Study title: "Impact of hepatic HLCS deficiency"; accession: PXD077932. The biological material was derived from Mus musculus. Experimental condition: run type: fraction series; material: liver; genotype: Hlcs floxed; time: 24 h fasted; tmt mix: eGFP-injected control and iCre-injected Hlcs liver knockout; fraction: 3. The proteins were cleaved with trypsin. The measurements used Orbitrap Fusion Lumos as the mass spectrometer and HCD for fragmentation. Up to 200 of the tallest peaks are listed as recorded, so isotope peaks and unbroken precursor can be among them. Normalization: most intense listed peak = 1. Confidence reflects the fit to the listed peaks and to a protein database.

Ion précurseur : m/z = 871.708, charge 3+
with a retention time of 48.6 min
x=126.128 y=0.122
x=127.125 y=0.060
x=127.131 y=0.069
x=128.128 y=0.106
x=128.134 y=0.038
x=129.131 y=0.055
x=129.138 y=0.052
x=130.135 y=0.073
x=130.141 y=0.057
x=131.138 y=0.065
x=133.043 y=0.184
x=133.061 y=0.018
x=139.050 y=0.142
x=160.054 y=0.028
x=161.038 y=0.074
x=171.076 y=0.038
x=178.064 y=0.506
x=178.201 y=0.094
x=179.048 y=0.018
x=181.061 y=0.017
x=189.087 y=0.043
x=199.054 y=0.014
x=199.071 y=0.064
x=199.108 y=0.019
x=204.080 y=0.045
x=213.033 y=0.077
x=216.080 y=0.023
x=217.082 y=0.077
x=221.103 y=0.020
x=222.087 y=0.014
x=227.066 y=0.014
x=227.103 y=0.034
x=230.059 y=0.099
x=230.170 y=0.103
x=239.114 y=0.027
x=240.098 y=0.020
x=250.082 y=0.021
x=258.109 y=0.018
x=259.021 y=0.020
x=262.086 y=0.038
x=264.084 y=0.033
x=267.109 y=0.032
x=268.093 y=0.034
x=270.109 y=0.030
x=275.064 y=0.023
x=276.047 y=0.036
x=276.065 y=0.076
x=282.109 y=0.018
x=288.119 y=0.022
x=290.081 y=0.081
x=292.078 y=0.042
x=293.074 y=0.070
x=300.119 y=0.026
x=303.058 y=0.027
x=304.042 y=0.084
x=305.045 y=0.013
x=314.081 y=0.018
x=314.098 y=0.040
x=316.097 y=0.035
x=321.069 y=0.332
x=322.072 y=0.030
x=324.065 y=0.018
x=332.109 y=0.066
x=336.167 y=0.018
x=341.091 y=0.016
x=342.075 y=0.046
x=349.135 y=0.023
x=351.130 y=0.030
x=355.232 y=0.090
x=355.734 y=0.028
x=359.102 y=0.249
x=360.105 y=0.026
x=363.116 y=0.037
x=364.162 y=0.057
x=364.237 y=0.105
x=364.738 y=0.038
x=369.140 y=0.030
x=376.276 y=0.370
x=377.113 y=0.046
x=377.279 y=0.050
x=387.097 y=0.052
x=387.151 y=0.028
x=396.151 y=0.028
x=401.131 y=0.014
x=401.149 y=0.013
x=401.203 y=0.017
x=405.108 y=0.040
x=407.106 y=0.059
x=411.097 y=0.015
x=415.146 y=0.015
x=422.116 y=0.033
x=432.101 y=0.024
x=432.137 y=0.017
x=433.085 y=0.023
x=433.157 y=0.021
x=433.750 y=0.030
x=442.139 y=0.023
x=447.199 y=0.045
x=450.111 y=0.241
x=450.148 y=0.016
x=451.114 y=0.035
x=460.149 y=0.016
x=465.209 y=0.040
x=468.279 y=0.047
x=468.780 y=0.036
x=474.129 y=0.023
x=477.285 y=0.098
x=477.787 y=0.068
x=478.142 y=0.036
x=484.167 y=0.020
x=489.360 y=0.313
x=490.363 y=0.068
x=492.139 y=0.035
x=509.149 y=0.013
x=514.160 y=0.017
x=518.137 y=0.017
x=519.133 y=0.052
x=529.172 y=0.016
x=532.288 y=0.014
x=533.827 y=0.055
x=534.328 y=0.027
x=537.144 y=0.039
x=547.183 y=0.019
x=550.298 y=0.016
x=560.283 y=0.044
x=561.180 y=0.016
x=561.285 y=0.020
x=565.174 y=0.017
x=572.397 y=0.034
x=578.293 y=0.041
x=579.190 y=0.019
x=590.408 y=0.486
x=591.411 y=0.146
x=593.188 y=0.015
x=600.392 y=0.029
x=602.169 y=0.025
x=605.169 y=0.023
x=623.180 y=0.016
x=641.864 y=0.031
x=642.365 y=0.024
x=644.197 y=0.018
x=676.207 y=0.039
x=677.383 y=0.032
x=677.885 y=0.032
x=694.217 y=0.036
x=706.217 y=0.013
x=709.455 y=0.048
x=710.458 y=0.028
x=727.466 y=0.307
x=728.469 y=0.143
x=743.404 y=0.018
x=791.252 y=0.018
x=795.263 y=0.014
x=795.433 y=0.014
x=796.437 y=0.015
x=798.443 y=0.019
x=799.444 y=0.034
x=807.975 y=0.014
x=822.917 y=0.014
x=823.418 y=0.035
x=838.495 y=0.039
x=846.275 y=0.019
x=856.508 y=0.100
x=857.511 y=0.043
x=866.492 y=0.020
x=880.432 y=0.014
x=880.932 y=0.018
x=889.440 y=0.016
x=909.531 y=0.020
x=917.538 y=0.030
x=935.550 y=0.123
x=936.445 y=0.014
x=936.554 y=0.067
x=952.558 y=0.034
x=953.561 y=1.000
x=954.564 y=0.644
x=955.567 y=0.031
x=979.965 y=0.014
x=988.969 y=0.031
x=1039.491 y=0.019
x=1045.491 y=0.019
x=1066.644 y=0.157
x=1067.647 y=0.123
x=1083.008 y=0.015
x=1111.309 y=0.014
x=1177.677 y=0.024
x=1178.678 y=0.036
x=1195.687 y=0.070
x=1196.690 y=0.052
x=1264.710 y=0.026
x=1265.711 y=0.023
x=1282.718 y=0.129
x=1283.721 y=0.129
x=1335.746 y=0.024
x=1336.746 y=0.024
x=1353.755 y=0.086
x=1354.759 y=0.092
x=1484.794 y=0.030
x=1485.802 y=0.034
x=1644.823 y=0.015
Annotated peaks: 376.276 is y(1) +K[TMT6plex] | 489.360 is y(2) +I | 590.408 is y(3) +T | 727.466 is y(4) +H | 364.237 is y(4)++ | 856.508 is y(5) +E | 953.561 is y(6) +P | 477.285 is y(6)++ | 1066.644 is y(7) +L | 533.827 is y(7)++ | 1195.687 is y(8) +E | 1282.718 is y(9) +S | 641.864 is y(9)++ | 1353.755 is y(10) +A | 677.383 is y(10)++ | 1484.794 is y(11) +M | 1644.823 is y(12) +C[Carbamidomethyl] | 822.917 is y(12)++ | 880.432 is y(13)++ +D | 321.069 is b(2) +C[Carbamidomethyl]C[Carbamidomethyl] | 450.111 is b(3) +E | 537.144 is b(4) +S | 572.397 is y(3)-H2O | 709.455 is y(4)-H2O | 355.232 is y(4)-H2O++ | 838.495 is y(5)-H2O | 935.550 is y(6)-H2O | 468.279 is y(6)-H2O++ | 1177.677 is y(8)-H2O | 1264.710 is y(9)-H2O | 1335.746 is y(10)-H2O | 936.445 is y(14)-NH3++ | 303.058 is b(2)-H2O | 432.101 is b(3)-H2O | 519.133 is b(4)-H2O | 1111.309 is b(9)-H2O | 133.043 is a(1) | 293.074 is a(2) | 422.116 is a(3) | 509.149 is a(4) | 171.076 is internal ST-H2O | 189.087 is internal ST | 199.071 is internal ES-H2O | 199.108 is internal PE-CO | 217.082 is internal ES | 221.103 is internal HT-H2O | 227.103 is internal PE | 239.114 is internal HT | 262.086 is internal C[Carbamidomethyl]E-CO | 264.084 is internal C[Carbamidomethyl]M-CO | 267.109 is internal EH | 270.109 is internal ASE-H2O | 276.065 is internal DC[Carbamidomethyl] | 288.119 is internal ASE | 290.081 is internal C[Carbamidomethyl]E | 292.078 is internal C[Carbamidomethyl]M | 314.098 is internal SED-H2O | 332.109 is internal SED | 359.102 is internal C[Carbamidomethyl]ES-H2O | 363.116 is internal C[Carbamidomethyl]MA | 364.162 is internal PEH | 377.113 is internal C[Carbamidomethyl]ES | 387.097 is internal EDC[Carbamidomethyl]-H2O | 401.203 is internal ASEL | 405.108 is internal EDC[Carbamidomethyl] | 407.106 is internal DC[Carbamidomethyl]M | 433.157 is internal TSED | 450.148 is internal C[Carbamidomethyl]MAS | 465.209 is internal PEHT | 478.142 is internal DC[Carbamidomethyl]MA | 492.139 is internal SEDC[Carbamidomethyl] | 578.293 is internal PEHTI | 230.170 is cleaved tag | 126.128 is tag reporter | 127.125 is tag reporter | 127.131 is tag reporter | 128.128 is tag reporter | 128.134 is tag reporter | 129.131 is tag reporter | 129.138 is tag reporter | 130.135 is tag reporter | 130.141 is tag reporter | 131.138 is tag reporter | 322.072 is b(2) 13C | 355.734 is y(4)-H2O++ 13C | 360.105 is internal C[Carbamidomethyl]ES-H2O 13C | 364.738 is y(4)++ 13C | 377.279 is y(1) 13C | 451.114 is b(3) 13C | 468.780 is y(6)-H2O++ 13C | 477.787 is y(6)++ 13C | 490.363 is y(2) 13C | 534.328 is y(7)++ 13C | 591.411 is y(3) 13C | 642.365 is y(9)++ 13C | 677.885 is y(10)++ 13C | 710.458 is y(4)-H2O 13C | 728.469 is y(4) 13C | 857.511 is y(5) 13C | 880.932 is y(13)++ 13C | 936.554 is y(6)-H2O 13C | 954.564 is y(6) 13C | 955.567 is y(6) 13C2 | 1067.647 is y(7) 13C | 1196.690 is y(8) 13C | 1265.711 is y(9)-H2O 13C | 1283.721 is y(9) 13C | 1336.746 is y(10)-H2O 13C | 1354.759 is y(10) 13C | 1485.802 is y(11) 13C
Peptide call: C[Carbamidomethyl]C[Carbamidomethyl]ESTSEDC[Carbamidomethyl]MASELPEHTIK[TMT6plex], probability 99%
Modified residues: carbamidomethylation on C1, carbamidomethylation on C2, carbamidomethylation on C9 and a TMT 6/10/11-plex tag on K20 | Elemental formula: C101[13C]4H170N27[15N]O41S4 | Intensity explained: 76% | Backbone bonds with an ion: 16 of 19 | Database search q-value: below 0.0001 | From protein: Vitamin D-binding protein (Gc, P21614) | Residues: 265-284 | Observed mass: 2612.102 Da